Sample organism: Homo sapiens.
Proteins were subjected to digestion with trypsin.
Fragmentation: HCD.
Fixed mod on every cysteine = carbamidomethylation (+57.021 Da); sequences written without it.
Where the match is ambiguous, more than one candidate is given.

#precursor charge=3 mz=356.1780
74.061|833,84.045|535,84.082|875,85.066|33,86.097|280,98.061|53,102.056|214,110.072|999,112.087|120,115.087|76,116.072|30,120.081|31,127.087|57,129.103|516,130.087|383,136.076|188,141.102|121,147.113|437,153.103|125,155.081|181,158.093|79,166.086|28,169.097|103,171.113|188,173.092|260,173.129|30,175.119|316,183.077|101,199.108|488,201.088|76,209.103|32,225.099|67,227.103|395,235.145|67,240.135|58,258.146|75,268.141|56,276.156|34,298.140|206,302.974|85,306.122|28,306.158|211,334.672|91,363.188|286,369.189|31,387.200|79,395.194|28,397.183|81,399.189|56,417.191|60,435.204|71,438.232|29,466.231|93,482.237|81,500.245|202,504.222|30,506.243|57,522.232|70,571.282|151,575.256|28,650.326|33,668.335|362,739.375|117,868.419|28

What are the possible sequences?
* TPEAPAHSEK - 0.99

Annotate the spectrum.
[(74.061, "y1 2+"), (84.045, "immonium E-H2O"), (84.082, "immonium K-NH3"), (102.056, "immonium E"), (110.072, "immonium H"), (129.103, "y1-H2O"), (130.087, "y1-NH3"), (141.102, "internal AP-CO"), (147.113, "y1"), (169.097, "internal AP"), (171.113, "a2"), (173.092, "y3-H2O 2+"), (183.077, "internal EA-H2O"), (199.108, "b2"), (201.088, "internal EA"), (209.103, "internal AH"), (225.099, "internal HS"), (227.103, "internal PE"), (240.135, "internal APA"), (258.146, "y2-H2O"), (276.156, "y2"), (298.140, "internal PEA"), (306.158, "internal PAH"), (334.672, "y6 2+"), (363.188, "y3"), (395.194, "internal PEAP"), (399.189, "b4"), (466.231, "internal PEAPA"), (482.237, "y4-H2O"), (500.245, "y4"), (522.232, "internal PAHSE"), (571.282, "y5"), (650.326, "y6-H2O"), (668.335, "y6"), (739.375, "y7"), (868.419, "y8")]